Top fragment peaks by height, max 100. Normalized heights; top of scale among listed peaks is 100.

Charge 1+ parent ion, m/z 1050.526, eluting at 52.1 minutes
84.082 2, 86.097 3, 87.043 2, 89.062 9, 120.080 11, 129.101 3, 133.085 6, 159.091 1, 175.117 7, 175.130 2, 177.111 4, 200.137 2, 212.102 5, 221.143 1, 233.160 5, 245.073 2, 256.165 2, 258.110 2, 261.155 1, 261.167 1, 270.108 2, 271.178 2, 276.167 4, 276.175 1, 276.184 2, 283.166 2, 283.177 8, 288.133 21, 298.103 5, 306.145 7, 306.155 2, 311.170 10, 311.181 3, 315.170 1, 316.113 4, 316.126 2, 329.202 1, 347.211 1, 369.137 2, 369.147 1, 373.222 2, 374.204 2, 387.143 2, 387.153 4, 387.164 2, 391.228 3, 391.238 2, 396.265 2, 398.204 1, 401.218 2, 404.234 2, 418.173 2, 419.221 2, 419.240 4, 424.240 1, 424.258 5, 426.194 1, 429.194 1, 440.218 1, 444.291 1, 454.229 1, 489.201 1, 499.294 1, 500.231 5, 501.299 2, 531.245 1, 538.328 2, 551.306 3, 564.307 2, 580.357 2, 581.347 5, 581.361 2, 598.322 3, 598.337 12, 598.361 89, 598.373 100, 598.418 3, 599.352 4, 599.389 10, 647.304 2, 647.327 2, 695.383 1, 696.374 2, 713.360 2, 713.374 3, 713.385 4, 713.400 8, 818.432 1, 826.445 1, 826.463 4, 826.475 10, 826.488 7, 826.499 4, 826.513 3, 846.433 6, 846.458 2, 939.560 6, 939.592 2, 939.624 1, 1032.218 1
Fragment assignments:
mz,ion
404.234,y3 +KAW
551.306,y4 +F
245.073,b2 +ED
316.113,b3 +A
387.153,b4 +A
500.231,b5 +L
647.304,b6 +F
846.433,b8 +KA
369.137,b4-H2O
84.082,immonium K-NH3
86.097,immonium L/I
120.080,immonium F
159.091,immonium W
Candidate peptides: {"EDAALFKAW": 0.90}
Modified residues: none | Elemental formula: C50H71N11O14 | Theoretical neutral mass: 1049.5182 Da | Share of listed intensity explained: 9% | Bond coverage: 6 of 8 | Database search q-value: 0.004 | From protein: Interferon regulatory factor 4 (IRF4, Q15306) | Measured neutral mass: 1049.519 Da | Stretches of unproven order: E1-D2, K7-A8

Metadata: Sample: Homo sapiens. Undigested sample; no protease applied. Instrument of acquisition: TripleTOF 5600.